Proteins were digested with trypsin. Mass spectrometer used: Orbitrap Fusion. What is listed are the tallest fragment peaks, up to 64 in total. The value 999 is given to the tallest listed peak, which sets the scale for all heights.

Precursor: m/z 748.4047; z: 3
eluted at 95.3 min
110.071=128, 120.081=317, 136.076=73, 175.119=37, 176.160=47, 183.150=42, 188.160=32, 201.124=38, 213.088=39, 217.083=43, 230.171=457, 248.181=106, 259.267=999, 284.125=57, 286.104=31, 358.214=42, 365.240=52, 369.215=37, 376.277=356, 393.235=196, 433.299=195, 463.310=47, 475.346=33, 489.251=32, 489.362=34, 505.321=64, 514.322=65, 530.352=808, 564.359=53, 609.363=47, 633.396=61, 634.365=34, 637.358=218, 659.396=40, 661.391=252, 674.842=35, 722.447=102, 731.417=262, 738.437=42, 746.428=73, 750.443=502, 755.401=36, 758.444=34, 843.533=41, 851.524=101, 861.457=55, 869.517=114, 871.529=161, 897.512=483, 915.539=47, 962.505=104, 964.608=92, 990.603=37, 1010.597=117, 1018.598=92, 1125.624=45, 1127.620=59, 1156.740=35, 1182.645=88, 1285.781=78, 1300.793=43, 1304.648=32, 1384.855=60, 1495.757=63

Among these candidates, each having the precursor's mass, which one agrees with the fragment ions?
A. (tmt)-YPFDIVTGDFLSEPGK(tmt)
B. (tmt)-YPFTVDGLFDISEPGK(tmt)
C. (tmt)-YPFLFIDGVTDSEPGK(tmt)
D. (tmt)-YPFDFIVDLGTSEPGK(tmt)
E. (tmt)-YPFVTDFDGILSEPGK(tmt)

(C)
Matched b and y ions by option: 7 for A, 7 for B, 14 for C, 7 for D and 7 for E.

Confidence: very strong, 99%
Assigned peaks:
imm(F): 120.081
imm(Y): 136.076
VT internal: 201.124
TD internal: 217.083
cleaved tag: 230.171
EPG internal: 284.125
PFL internal: 358.214
a1: 365.240
y1: 376.277
b1: 393.235
y2: 433.299
y3: 530.352
a3: 609.363
b3: 637.358
y4: 659.396
a4: 722.447
y5: 746.428
b4: 750.443
y6: 861.457
a5: 869.517
b5: 897.512
y7: 962.505
b6: 1010.597
b7: 1125.624
b8: 1182.645